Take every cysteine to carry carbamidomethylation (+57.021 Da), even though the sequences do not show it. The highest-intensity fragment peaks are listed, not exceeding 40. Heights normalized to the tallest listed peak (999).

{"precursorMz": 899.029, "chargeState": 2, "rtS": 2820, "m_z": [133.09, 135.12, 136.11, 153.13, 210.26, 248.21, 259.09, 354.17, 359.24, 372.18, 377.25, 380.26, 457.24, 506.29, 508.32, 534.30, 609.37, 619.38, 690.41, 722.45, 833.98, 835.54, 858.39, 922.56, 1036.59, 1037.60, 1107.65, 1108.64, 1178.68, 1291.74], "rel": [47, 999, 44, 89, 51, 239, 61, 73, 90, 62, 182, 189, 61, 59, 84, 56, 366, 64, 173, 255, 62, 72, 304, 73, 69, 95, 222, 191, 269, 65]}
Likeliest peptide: LK[Label:13C(6)]EELAANSILTQNLK[Label:13C(6)] (confidence 99%)
Theoretical neutral mass: 1796.0446 Da
Matched intensity: 80%
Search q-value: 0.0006
Source protein: Kinesin-like protein KIF20B (Kif20b, Q80WE4)
Observed mass: 1796.043 Da
Order not fixed by the main ion series: L1-K2, A7-N8, N14-L15
Marked peaks:
153.13,y1+
380.26,y3+
508.32,y4+
609.37,y5+
722.45,y6+
835.54,y7+
922.56,y8+
1107.65,y10+
1178.68,y11+
248.21,b2+
377.25,b3+
506.29,b4+
619.38,b5+
690.41,b6+
135.12,y1-H2O+
136.11,y1-NH3+
833.98,y15-NH3++
359.24,b3-H2O+
259.09,EE internal
354.17,EEL-H2O internal
372.18,EEL internal

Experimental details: Sample origin: Mus musculus. The sample: material: embryonic stem cells; silac mix: Tet1 FLAG IP (light) vs empty vector IP (heavy). Enzyme used for proteolysis: trypsin. Mass spectrometer: LTQ Orbitrap Velos. Fragmentation method: HCD.